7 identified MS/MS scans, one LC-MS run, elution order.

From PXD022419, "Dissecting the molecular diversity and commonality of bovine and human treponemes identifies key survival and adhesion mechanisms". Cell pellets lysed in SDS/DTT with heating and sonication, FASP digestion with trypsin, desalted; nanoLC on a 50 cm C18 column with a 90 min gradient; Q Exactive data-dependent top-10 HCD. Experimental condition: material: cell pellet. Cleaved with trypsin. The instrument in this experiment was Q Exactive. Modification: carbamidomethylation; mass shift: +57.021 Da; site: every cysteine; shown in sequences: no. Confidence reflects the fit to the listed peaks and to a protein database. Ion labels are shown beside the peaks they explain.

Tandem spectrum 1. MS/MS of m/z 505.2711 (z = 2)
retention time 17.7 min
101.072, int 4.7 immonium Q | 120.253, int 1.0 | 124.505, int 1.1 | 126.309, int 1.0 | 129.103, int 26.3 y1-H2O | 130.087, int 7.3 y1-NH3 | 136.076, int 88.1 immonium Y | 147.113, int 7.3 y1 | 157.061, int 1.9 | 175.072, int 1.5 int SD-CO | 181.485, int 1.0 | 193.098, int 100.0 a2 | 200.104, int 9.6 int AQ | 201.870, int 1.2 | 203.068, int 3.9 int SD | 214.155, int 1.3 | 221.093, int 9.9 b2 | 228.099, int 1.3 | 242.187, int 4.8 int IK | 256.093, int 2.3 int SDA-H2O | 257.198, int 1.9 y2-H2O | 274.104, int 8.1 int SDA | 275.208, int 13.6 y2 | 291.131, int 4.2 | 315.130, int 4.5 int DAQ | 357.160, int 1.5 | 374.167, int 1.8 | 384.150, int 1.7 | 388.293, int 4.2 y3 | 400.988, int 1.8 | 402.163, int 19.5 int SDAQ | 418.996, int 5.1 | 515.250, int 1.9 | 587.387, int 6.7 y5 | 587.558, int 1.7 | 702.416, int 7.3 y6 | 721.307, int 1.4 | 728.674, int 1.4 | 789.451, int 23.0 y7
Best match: GYSDAQIKK
Probability: 0.99
Not ruled out: n/a

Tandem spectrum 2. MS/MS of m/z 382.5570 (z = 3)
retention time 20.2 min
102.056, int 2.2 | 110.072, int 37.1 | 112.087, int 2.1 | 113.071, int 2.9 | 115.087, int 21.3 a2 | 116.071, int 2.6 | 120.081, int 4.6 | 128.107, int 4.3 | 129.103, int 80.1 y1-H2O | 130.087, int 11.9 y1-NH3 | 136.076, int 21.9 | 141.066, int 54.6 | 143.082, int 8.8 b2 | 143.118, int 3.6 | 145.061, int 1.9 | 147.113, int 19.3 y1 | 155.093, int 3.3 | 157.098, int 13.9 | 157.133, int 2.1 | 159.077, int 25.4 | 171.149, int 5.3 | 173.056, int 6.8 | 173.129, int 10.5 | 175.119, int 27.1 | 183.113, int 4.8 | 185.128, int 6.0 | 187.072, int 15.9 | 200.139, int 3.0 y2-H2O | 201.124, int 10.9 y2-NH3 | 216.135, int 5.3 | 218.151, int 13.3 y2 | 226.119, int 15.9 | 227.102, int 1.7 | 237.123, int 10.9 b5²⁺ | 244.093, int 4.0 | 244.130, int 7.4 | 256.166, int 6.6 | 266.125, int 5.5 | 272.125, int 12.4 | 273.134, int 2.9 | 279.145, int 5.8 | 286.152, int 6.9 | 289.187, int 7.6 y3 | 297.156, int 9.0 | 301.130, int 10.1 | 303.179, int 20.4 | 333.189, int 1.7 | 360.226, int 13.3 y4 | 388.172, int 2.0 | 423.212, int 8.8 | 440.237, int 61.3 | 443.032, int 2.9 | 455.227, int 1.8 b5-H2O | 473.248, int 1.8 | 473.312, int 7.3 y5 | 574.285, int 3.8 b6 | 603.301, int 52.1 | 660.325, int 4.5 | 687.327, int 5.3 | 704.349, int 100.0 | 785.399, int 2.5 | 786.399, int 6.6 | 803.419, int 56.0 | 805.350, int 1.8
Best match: AASKDTVIAAAK
Probability: 0.90
Not ruled out: n/a
Probable co-eluting peptide: ADGVVTYHQR, charge 3, m/z 382.53; its peaks: y1 175.119, b2 187.072, b3 244.093, y2 303.179, y3 440.237, y4 603.301, y5 704.349, y6 803.419

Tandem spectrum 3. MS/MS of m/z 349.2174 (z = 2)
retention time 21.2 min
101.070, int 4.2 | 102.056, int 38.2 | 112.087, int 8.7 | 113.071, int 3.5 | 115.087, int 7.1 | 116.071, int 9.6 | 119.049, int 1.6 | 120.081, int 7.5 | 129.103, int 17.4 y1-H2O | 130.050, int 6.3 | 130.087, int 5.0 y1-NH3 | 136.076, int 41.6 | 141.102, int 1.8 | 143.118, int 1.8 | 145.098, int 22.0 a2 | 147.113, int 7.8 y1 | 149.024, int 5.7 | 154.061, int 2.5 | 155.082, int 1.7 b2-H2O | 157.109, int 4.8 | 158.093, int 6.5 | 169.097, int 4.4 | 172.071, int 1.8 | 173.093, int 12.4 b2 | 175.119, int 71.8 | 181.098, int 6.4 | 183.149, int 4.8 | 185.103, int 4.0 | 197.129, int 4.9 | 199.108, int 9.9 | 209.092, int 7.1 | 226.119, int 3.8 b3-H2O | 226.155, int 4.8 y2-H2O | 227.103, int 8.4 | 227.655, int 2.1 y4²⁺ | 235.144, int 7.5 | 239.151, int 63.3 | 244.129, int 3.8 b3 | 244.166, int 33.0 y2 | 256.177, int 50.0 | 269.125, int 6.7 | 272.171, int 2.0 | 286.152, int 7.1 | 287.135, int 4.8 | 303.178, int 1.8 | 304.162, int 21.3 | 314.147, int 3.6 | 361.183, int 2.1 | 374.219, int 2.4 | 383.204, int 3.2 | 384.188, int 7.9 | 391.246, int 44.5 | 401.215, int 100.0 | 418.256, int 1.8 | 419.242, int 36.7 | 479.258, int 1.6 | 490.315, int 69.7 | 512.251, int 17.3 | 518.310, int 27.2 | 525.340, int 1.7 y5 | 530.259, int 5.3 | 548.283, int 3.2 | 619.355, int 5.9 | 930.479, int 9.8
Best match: TAAPIPK
Probability: 0.90
Not ruled out: n/a

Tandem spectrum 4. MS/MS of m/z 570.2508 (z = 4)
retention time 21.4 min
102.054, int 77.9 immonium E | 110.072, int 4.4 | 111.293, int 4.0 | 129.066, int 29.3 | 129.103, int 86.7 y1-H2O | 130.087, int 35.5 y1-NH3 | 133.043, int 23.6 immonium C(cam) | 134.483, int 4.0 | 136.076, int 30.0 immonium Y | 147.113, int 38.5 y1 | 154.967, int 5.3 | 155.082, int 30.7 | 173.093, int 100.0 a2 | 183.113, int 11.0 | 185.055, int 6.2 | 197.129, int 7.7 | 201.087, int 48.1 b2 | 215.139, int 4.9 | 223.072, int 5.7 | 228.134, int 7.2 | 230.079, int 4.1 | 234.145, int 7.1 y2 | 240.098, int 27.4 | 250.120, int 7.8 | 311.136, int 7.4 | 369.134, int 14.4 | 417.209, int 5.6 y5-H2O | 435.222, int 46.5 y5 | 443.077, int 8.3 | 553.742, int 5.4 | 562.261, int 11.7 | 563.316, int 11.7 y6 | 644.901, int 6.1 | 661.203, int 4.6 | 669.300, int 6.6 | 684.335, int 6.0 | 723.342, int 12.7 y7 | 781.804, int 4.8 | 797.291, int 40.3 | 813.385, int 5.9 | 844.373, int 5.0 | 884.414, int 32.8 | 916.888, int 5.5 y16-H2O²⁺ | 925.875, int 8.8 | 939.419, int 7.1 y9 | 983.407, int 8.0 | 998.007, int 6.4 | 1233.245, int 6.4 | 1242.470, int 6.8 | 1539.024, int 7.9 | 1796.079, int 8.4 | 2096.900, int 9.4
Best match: AELNYSRDETCSECKGSGSK
Probability: 0.90
Not ruled out: n/a

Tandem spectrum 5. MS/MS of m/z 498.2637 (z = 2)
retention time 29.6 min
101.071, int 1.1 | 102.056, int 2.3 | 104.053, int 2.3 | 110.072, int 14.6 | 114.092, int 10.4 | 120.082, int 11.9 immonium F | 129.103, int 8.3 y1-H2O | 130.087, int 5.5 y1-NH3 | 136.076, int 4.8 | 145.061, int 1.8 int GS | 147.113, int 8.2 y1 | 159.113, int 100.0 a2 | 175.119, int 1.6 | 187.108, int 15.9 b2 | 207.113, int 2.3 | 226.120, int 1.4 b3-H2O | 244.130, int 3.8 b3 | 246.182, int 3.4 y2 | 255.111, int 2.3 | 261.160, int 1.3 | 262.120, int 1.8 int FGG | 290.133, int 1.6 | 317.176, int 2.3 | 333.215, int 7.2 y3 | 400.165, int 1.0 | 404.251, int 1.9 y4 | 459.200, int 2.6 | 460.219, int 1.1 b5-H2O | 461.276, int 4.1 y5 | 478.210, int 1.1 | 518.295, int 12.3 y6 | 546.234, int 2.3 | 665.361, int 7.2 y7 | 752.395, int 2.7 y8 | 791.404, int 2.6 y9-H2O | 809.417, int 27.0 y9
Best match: SVGSFGGASVK
Probability: 0.99
Not ruled out: n/a

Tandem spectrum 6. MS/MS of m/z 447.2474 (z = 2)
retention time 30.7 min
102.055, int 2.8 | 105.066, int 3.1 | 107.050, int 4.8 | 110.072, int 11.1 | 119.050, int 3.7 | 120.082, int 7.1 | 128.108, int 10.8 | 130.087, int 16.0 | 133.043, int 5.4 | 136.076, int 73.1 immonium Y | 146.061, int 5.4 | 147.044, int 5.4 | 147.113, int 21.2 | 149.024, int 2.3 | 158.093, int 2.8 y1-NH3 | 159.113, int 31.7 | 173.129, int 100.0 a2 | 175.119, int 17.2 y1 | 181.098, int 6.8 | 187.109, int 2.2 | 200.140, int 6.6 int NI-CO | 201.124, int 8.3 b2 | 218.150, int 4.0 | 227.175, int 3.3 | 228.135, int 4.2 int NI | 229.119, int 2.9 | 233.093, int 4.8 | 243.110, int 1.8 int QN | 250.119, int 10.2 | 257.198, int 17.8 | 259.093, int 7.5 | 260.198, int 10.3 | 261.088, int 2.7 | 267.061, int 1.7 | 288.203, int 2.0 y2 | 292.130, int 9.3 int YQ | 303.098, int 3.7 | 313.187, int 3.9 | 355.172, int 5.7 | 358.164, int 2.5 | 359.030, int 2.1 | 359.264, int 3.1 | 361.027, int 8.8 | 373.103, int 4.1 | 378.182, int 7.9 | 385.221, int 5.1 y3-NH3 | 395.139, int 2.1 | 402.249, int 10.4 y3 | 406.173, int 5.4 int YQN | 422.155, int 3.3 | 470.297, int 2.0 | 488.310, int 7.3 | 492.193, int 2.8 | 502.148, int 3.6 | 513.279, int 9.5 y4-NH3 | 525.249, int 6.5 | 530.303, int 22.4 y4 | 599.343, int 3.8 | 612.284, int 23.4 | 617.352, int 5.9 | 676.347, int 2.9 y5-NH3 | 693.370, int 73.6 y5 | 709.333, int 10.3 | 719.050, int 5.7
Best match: SIYQNIR
Probability: 0.99
Not ruled out: n/a
Probable co-eluting peptide: SVPSFCAK, charge 2, m/z 448.22; its peaks: y1 147.113, b2 187.109, y2 218.150, y3 378.182, y4 525.249, y5 612.284, y6 709.333

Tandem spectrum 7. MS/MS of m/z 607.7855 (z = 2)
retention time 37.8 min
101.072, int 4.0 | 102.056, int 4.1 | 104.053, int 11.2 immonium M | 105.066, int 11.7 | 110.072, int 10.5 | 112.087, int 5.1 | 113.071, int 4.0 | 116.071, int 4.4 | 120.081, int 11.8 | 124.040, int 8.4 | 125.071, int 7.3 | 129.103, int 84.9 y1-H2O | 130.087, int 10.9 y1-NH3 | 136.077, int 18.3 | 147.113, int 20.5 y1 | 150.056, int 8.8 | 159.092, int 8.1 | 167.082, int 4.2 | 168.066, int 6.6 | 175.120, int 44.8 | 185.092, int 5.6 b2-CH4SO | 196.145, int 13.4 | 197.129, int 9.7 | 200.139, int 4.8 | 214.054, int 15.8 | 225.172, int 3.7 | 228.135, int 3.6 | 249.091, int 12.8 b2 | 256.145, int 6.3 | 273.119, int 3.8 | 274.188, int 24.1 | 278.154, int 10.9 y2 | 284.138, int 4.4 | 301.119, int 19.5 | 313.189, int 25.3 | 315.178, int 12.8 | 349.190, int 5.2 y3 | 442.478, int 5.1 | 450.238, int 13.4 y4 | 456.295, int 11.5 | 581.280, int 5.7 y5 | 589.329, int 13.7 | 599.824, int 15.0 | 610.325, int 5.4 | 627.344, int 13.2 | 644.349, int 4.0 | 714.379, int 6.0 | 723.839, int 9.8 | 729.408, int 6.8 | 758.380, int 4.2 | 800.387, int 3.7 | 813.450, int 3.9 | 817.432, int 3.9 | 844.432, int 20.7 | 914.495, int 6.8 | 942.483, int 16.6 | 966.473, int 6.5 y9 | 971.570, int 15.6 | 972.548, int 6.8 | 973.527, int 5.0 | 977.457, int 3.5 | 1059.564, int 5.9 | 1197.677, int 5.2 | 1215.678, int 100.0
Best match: TM(ox)SANLMTAMK
Probability: 0.90
Not ruled out: n/a
Probable co-eluting peptide: RLEIDSVEVR, charge 2, m/z 608.34; its peaks: y1 175.120, y2 274.188, y5 589.329, b5 627.344, b6 714.379, b7 813.450, y9 1059.564